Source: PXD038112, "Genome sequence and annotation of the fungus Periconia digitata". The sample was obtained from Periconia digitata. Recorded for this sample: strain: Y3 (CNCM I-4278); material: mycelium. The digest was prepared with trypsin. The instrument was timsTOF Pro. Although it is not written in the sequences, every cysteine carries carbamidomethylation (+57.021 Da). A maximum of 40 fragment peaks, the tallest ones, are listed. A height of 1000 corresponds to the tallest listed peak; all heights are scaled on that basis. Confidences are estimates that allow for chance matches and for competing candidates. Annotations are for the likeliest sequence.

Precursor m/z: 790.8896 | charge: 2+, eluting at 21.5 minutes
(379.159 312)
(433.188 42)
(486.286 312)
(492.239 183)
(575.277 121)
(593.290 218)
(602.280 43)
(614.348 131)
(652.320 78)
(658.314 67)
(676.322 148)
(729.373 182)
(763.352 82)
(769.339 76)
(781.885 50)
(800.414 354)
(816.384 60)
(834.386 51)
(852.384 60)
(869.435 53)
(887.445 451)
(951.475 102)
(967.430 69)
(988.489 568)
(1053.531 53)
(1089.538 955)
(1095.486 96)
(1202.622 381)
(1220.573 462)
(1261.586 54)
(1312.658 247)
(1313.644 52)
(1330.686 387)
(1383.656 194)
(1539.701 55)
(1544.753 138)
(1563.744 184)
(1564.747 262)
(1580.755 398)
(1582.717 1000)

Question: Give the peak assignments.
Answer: 486.286 y4, 614.348 y5 +Q, 729.373 y6 +D, 800.414 y7 +A, 887.445 y8 +S, 988.489 y9 +T, 1089.538 y10 +T, 1202.622 y11 +I, 1330.686 y12 +Q, 379.159 b3 +SYQ, 492.239 b4 +I, 593.290 b5 +T, 967.430 b9, 1095.486 b10 +Q, 869.435 y8-H2O, 1312.658 y12-H2O, 1313.644 y12-NH3, 575.277 b5-H2O, 676.322 b6-H2O, 763.352 b7-H2O, 834.386 b8-H2O, 781.885 precursor-H2O^2

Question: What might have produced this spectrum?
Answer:
- SYQITTSADQPELK - 99%

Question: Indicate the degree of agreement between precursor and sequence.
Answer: The error is -5.3 ppm, given a calculated m/z of 790.8938.

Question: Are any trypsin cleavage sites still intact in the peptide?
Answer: No.

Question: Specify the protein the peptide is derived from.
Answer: ATP-dependent 6-phosphofructokinase (PDIGIT_LOCUS13410, A0A9W4XTN0), residues 382 to 395.